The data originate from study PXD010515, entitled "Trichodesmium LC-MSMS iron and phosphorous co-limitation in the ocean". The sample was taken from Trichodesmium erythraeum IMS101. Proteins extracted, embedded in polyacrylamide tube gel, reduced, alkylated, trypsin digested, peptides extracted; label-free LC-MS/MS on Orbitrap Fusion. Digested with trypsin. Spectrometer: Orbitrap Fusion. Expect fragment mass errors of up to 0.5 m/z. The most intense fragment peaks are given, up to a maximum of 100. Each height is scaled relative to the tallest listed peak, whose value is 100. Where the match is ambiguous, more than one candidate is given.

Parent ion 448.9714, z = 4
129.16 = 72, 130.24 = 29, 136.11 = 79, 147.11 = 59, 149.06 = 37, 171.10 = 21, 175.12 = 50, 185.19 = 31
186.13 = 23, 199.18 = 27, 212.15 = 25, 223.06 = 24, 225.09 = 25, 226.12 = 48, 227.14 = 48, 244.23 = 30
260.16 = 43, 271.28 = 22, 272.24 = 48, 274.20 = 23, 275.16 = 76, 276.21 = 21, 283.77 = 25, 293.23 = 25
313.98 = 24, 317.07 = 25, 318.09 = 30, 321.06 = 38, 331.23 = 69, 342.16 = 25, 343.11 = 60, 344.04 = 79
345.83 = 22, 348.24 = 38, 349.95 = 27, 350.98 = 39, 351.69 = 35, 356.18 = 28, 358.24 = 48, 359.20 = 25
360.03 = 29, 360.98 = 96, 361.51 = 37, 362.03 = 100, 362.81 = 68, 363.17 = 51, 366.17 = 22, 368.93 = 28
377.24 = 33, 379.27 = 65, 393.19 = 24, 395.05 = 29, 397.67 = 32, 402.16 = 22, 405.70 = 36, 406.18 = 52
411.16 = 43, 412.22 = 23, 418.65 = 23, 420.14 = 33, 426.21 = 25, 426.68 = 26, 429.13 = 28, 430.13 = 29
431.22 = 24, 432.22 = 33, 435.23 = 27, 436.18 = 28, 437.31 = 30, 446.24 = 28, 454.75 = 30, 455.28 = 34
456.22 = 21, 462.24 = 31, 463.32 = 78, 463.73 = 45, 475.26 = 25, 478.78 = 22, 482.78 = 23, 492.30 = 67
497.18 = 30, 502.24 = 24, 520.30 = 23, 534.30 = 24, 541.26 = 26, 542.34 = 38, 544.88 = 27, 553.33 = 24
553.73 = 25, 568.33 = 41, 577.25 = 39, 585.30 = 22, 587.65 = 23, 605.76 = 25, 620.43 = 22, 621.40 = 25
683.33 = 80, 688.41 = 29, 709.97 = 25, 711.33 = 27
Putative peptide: NKDARPQDYQDMAIK (confidence 0.99)
Mods: none
Chemical formula: C75H121N23O26S
Precursor mass error: -0.5 ppm
Cleavages seen: 11 of 14
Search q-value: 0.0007
Stretches of unproven order: N1-D3, P6-Q7
Fragment ions: 683.33 y11 2+, 136.11 immonium Y, 463.32 b8 2+, 331.23 y3, 492.30 y8 2+, 147.11 y1, 358.24 b3, 260.16 y2, 577.25 y5, 405.70 b7 2+, 462.24 y4, 429.13 b4, 544.88 b9 2+, 225.09 b2-H2O, 585.30 b5